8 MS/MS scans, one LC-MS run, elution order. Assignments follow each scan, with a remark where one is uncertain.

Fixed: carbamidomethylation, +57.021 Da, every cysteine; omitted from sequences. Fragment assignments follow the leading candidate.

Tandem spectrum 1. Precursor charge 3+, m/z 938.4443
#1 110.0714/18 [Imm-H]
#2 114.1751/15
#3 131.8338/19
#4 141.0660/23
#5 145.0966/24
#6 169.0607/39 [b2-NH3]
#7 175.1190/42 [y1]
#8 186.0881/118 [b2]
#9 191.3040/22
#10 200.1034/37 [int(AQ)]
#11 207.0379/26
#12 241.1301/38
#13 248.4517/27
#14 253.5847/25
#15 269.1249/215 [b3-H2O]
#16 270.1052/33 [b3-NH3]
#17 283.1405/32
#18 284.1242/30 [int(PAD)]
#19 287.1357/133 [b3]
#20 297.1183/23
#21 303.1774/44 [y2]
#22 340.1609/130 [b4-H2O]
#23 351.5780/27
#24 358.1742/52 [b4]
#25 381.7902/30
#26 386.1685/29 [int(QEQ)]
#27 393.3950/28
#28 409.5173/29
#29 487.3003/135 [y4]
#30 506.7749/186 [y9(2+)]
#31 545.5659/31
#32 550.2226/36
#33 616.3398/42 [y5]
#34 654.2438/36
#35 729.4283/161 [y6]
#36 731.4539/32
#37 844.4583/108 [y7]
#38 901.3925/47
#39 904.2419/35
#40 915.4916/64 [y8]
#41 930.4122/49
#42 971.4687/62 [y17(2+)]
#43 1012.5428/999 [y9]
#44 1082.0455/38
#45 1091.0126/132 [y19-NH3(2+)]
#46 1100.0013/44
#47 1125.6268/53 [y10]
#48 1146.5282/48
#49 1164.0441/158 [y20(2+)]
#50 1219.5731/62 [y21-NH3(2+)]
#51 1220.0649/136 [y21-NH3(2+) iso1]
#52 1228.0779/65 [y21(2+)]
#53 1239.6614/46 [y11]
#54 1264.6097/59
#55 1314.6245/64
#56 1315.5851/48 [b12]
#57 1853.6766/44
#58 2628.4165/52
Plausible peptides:
1. ANTAQEQQYGSHEENLPADLEALQR selected as M+1, probability 0.90
Explained intensity: 77% | Cleavages seen: 16 of 24 | Protein: Gap junction gamma-1 protein (GJC1, P36383) | Protein's organism: Homo sapiens | Observed mass: 2812.311 Da (M+1 peak) | Order taken from the database: A1-N2, E6-Q8, Y9-H12, A22-L23

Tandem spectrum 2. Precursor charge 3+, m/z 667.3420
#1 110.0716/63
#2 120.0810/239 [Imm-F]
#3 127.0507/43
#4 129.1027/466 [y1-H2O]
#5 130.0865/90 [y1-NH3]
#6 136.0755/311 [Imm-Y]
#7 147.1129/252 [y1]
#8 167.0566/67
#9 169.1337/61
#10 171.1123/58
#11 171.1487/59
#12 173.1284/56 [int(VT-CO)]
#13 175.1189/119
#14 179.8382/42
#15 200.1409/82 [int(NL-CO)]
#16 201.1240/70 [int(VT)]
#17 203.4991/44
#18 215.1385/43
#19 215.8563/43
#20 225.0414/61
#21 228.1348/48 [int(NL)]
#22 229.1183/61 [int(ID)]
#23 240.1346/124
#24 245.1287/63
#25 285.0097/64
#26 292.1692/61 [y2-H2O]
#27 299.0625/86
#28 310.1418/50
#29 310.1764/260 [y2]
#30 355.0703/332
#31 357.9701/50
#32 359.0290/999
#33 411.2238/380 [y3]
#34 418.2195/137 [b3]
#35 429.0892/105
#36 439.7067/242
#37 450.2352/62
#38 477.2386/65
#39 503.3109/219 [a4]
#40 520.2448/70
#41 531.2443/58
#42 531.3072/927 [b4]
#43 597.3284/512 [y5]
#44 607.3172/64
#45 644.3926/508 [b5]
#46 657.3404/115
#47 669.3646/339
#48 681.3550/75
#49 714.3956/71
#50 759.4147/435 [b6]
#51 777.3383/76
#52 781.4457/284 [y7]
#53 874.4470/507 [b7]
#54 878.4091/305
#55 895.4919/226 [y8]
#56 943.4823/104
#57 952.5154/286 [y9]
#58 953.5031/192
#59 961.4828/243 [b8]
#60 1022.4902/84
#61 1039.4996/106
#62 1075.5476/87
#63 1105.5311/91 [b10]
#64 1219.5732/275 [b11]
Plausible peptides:
1. RFNLIDDSSGNLASVTYK, probability 0.99
Explained intensity: 60% | Cleavages seen: 13 of 17 | Protein: Sodium-dependent neutral amino acid transporter B(0)AT2 (SLC6A15, Q9H2J7) | Protein's organism: Homo sapiens | Observed mass: 1999.004 Da | Order taken from the database: R1-N3, L12-A13, S14-V15

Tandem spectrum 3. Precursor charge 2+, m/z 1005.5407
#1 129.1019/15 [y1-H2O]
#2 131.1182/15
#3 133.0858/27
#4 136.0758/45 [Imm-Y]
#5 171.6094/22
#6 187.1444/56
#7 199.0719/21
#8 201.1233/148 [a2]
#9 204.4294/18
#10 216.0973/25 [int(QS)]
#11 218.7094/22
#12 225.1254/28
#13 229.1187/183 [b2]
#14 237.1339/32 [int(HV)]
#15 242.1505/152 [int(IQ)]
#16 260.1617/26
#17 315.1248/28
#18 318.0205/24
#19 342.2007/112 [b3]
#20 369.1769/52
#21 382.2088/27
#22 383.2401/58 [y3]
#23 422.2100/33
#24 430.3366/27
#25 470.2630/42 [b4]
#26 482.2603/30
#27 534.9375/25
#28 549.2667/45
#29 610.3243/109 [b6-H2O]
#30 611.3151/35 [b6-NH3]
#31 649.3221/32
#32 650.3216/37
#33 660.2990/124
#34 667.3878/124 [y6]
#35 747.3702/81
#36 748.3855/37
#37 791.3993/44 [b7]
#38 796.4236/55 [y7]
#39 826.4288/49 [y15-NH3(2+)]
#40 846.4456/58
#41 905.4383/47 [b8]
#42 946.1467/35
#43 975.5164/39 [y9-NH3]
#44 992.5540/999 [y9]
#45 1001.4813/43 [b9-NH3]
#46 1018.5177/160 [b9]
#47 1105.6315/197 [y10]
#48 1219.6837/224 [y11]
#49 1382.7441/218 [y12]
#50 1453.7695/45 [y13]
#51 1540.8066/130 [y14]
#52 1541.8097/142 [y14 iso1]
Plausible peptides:
1. N[Deamidated]LIQSAYNLPVEGNIHVK, probability 0.99
Explained intensity: 79% | Cleavages seen: 11 of 17 | Protein: Gastrin-releasing peptide receptor (GRPR, P30550) | Protein's organism: Homo sapiens | Observed mass: 2009.067 Da | Order taken from the database: N1-L2, P10-V11, G13-I15, H16-K18

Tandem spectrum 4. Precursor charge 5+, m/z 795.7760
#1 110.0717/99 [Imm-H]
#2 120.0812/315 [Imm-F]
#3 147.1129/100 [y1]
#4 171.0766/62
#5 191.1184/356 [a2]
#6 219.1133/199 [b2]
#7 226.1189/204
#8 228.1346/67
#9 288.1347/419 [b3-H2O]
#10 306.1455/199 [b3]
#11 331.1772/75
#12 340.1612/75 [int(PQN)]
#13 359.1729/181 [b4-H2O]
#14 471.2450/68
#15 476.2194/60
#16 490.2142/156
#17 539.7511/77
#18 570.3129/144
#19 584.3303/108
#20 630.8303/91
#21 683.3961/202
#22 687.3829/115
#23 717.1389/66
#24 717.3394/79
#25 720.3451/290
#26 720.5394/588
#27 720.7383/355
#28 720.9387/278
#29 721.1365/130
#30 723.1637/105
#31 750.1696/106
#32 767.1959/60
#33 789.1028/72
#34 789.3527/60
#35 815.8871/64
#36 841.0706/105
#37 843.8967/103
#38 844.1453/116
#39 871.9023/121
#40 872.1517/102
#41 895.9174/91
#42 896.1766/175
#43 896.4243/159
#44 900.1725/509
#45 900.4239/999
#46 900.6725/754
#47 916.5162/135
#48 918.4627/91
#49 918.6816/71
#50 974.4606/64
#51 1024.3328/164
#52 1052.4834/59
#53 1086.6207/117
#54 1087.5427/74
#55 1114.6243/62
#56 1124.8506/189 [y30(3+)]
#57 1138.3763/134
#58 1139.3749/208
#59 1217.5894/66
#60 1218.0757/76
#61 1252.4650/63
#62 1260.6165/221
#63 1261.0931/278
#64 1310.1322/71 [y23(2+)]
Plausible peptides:
1. AFSAPQNSESQAHVSGGGDDSSRPTVWYHETLEWLK selected as M+1, probability 0.60
Observed mass: 3973.844 Da (M+1 peak)

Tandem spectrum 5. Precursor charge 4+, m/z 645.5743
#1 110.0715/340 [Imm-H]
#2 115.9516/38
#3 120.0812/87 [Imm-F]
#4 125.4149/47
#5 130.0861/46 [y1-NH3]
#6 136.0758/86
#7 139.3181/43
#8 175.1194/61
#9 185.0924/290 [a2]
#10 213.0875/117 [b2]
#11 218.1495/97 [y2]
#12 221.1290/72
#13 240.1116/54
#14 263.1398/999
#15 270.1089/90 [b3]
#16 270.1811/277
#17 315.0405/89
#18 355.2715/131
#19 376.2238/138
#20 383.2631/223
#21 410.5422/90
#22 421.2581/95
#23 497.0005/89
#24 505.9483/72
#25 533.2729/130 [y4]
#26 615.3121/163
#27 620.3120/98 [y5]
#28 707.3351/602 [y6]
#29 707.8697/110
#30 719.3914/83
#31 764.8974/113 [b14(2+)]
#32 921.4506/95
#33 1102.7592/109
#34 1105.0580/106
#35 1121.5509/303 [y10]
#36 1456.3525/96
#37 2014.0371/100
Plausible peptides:
1. DPGLQHGQLFNHLAETLSSWEAK selected as M+1, probability 0.90
Explained intensity: 40% | Cleavages seen: 8 of 22 | Protein: E3 ubiquitin-protein ligase listerin (LTN1, O94822) | Protein's organism: Homo sapiens | Observed mass: 2578.268 Da (M+1 peak) | Order taken from the database: D1-P2, L4-L13, E15-L17, W20-E21, A22-K23

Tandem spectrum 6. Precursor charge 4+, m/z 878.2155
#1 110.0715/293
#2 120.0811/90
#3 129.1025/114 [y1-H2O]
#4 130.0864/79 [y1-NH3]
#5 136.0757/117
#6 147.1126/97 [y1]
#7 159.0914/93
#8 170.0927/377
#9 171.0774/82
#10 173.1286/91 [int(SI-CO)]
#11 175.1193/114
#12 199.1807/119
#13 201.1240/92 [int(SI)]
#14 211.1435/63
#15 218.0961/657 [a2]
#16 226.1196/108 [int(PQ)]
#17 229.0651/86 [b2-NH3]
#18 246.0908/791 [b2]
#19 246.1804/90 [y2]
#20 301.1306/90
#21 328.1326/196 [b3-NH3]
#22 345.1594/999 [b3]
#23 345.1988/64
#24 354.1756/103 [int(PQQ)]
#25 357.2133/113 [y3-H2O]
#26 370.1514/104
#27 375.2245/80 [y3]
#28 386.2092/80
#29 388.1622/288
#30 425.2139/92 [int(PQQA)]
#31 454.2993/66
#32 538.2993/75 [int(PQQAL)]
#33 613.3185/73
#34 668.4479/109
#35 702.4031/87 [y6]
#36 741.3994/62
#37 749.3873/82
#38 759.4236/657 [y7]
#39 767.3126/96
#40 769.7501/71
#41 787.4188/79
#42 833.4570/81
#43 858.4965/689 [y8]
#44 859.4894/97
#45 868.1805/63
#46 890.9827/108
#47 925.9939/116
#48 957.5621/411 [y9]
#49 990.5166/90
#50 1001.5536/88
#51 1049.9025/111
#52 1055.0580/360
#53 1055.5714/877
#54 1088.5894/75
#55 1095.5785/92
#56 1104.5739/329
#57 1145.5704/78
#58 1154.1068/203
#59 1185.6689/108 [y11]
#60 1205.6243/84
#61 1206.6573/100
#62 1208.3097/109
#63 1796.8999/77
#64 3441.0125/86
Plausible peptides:
1. NMVPQQALVIRN[Deamidated]GEKMSINAEEVVVGDLVEVK, probability 0.55
2. NMVPQQALVIRNGEKMSIN[Deamidated]AEEVVVGDLVEVK, probability 0.15
3. NMVPQQ[Deamidated]ALVIRNGEKMSINAEEVVVGDLVEVK, probability 0.10
4. NMVPQ[Deamidated]QALVIRNGEKMSINAEEVVVGDLVEVK, probability 0.10
The fragments leave the site open.
Protein: Sodium/potassium-transporting ATPase subunit alpha-1 (ATP1A1, P05023) | Protein's organism: Homo sapiens | Observed mass: 3508.833 Da

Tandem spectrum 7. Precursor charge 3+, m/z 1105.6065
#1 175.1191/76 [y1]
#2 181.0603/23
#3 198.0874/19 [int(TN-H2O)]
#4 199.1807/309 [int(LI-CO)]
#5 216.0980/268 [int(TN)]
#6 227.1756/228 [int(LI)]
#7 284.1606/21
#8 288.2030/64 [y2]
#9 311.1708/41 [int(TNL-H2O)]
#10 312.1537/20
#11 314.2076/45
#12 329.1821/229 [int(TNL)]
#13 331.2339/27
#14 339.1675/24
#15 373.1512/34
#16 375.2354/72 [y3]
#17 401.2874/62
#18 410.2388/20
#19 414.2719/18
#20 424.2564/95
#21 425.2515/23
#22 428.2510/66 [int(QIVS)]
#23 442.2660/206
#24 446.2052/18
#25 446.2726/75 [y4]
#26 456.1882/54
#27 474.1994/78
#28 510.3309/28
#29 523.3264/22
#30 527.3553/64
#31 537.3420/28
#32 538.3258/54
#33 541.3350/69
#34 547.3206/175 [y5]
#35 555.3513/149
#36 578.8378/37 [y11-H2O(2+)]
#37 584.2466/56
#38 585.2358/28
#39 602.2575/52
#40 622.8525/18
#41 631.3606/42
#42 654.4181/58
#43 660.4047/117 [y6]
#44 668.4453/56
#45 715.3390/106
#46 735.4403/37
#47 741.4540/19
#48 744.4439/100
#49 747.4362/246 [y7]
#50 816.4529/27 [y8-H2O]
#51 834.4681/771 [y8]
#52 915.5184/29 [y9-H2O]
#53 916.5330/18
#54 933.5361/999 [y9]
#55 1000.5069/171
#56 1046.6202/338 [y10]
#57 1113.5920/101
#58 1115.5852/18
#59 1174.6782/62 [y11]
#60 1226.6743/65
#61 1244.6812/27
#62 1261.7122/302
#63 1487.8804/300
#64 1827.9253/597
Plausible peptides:
1. RN[Deamidated]LDIERPTYTNLNRLIGQIVSSITASLR, probability 0.50
2. RNLDIERPTYTNLN[Deamidated]RLIGQIVSSITASLR, probability 0.15
3. RNLDIERPTYTNLNRLIGQIVSSITASLR selected as M+1, probability 0.10
4. RNLDIERPTYTN[Deamidated]LNRLIGQIVSSITASLR, probability 0.10
Observed mass: 3313.798 Da

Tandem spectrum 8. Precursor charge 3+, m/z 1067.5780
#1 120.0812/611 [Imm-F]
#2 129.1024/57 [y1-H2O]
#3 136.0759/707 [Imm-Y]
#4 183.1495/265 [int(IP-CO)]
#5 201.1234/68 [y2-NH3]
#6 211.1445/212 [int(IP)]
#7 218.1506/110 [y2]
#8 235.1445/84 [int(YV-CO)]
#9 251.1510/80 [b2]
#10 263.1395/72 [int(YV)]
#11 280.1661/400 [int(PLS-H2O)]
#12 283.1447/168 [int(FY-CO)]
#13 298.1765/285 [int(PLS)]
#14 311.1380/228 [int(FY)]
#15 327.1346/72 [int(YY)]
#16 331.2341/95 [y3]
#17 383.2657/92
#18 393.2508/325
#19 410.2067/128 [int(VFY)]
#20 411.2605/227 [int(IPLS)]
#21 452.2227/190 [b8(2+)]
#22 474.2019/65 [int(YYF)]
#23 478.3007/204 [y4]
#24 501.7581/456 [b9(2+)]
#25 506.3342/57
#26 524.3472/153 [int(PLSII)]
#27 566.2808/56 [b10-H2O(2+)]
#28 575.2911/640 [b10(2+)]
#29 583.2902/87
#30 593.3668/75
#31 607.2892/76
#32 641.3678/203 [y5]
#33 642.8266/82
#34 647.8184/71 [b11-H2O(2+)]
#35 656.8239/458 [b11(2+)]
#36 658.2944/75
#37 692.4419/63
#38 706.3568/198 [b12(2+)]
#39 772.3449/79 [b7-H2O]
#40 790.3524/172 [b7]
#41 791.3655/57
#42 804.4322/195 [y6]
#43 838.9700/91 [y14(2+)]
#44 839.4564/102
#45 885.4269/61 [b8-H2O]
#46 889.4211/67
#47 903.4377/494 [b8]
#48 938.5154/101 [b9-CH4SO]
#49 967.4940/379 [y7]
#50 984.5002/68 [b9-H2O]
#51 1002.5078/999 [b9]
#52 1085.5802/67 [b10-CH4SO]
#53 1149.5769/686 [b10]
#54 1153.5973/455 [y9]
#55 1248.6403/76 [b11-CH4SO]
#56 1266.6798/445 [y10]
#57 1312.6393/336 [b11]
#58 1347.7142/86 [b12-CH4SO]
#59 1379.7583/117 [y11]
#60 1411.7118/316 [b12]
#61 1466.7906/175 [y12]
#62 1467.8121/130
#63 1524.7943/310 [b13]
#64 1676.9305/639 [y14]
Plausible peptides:
1. IHSM[Oxidation]ASFLVFYVIPLSIISVYYYFIAK, probability 0.99
Explained intensity: 91% | Cleavages seen: 18 of 26 | Protein: Gastrin-releasing peptide receptor (GRPR, P30550) | Protein's organism: Homo sapiens | Observed mass: 3199.712 Da | Order taken from the database: I1-H2, S3-F7, P14-L15, S19-V20, A26-K27

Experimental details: The sample under study is from Homo sapiens. Cleaved with trypsin. For these spectra the fragmentation method was HCD.